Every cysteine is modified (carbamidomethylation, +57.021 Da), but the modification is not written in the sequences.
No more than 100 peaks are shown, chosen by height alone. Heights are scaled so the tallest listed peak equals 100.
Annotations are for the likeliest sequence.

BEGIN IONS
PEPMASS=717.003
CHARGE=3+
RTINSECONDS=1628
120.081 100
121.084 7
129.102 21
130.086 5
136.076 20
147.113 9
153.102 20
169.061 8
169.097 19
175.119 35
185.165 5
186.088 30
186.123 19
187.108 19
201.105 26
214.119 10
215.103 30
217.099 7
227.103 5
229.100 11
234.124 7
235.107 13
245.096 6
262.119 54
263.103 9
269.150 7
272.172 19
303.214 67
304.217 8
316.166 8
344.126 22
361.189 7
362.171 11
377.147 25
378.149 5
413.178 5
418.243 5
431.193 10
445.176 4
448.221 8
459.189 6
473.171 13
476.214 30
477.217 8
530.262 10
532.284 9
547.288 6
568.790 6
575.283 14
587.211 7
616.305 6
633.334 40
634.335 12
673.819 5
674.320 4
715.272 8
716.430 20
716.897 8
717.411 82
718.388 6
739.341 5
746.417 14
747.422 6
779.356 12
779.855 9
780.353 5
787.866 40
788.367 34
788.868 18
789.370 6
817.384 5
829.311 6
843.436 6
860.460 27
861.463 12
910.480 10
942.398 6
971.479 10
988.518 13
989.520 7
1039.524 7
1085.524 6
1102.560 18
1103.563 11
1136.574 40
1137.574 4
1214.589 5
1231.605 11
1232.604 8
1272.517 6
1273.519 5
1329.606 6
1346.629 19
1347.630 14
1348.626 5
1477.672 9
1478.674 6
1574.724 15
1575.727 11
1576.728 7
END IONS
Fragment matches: y1 +R = 175.12; y2 +K = 303.21; y3 +D = 418.24; y4 +N = 532.28; y5 +T = 633.33; y6 +I = 746.42; y7 +N = 860.46; y8 +Q = 988.52; y9 +N = 1102.56; y10 +E = 1231.61; y10²⁺ = 616.31; y11 +D = 1346.63; y11²⁺ = 673.82; y12 +M = 1477.67; y12²⁺ = 739.34; y13 +P = 1574.72; y13²⁺ = 787.87; b2 +VD = 215.10; b3 +F = 362.17; b4 +N = 476.21; b5 +V = 575.28; y7-NH3 = 843.44; y11-NH3 = 1329.61; y13-NH3²⁺ = 779.36; b4-NH3 = 459.19; b11-NH3 = 1272.52; a2 = 187.11; a4 = 448.22; a5 = 547.29; internal NV-CO = 186.12; internal PM-CO = 201.11; internal NV = 214.12; internal PM = 229.10; internal FN-CO = 234.12; internal DF-CO = 235.11; internal FN = 262.12; internal DF = 263.10; internal PMD = 344.13; internal FNV = 361.19; internal DFN = 377.15; internal PMDE = 473.17; internal PMDEN = 587.21; internal PMDENQ = 715.27; imm(F) = 120.08; imm(F) iso1 = 121.08; y2 iso1 = 304.22; internal DFN iso1 = 378.15; b4 iso1 = 477.22; y5 iso1 = 634.34; y11²⁺ iso1 = 674.32; y6 iso1 = 747.42; y13-NH3²⁺ iso1 = 779.86; y13-NH3²⁺ iso2 = 780.35; y13²⁺ iso1 = 788.37; y13²⁺ iso2 = 788.87; y13²⁺ iso3 = 789.37; y7 iso1 = 861.46; y8 iso1 = 989.52; y9 iso1 = 1103.56; y10 iso1 = 1232.60; b11-NH3 iso1 = 1273.52; y11 iso1 = 1347.63; y11 iso2 = 1348.63; y12 iso1 = 1478.67; y13 iso1 = 1575.73; y13 iso2 = 1576.73
Putative peptide: VDFNVPMDENQNITNDKR [0.99]
Modifications: none | Formula: C89H141N27O33S | Cleavages seen: 16 of 17 | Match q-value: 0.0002 | Residues the ladder does not order: V1-D2

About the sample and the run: Proteins were digested with trypsin. Run on Q Exactive HF, fragmented with HCD.